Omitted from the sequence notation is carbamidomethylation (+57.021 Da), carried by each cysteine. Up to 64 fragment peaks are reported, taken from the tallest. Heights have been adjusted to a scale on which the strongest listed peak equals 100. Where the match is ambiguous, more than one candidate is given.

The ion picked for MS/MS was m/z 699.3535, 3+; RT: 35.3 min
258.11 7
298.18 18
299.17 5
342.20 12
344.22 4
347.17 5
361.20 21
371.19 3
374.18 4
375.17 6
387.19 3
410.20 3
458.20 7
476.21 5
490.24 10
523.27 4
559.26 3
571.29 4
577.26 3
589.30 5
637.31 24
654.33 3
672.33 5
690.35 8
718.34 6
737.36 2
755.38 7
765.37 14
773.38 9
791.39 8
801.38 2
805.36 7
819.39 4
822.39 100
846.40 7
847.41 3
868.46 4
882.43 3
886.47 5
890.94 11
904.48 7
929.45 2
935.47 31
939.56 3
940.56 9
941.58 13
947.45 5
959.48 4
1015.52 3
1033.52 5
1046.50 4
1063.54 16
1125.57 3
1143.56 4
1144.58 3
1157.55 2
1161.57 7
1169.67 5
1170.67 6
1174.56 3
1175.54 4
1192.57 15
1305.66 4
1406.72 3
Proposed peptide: ITTPGGYTIEQLGQFEWR [almost certain]
Mods: none
Elemental formula: C96H142N24O29
Monoisotopic mass: 2095.0375 Da
Explained intensity: 73%
Backbone bonds with an ion: 11 of 17
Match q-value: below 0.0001
Source protein: DUF1521 domain-containing protein (MXAN_2458, Q1D9J5)
Residues: 108-125
Protein's organism: Myxococcus xanthus
Residues whose order the peaks leave open: I1-T3, P4-Y7, W17-R18
Matched peaks: y2 +WR (361.20); y3 +E (490.24); y4 +F (637.31); y5 +Q (765.37); y6 +G (822.39); y7 +L (935.47); y8 +Q (1063.54); y9 +E (1192.57); y10 +I (1305.66); y11 +T (1406.72); y15^2 (890.94); b7 (690.35); b8 +T (791.39); b9 +I (904.48); b10 +E (1033.52); b11 +Q (1161.57); y5-H2O^2 (374.18); y6-NH3 (805.36); y8-NH3 (1046.50); y8-H2O^2 (523.27); y9-H2O (1174.56); y9-NH3 (1175.54); y15-NH3^2 (882.43); b3-H2O (298.18); b7-H2O (672.33); b8-H2O (773.38); b9-H2O (886.47); b11-H2O (1143.56); int. EQ (258.11); int. QLG (299.17); int. IEQ (371.19); int. PGGY (375.17); int. PGGYT (476.21); int. PGGYTI (589.30)

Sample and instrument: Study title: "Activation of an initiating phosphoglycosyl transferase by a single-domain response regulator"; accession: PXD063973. The specimen is from Myxococcus xanthus DK 1622. Sample conditions: strain: DK1622 background; material: cells. Enzyme: trypsin. The peptide ions were fragmented by HCD; the mass spectrometer was Orbitrap Exploris 480.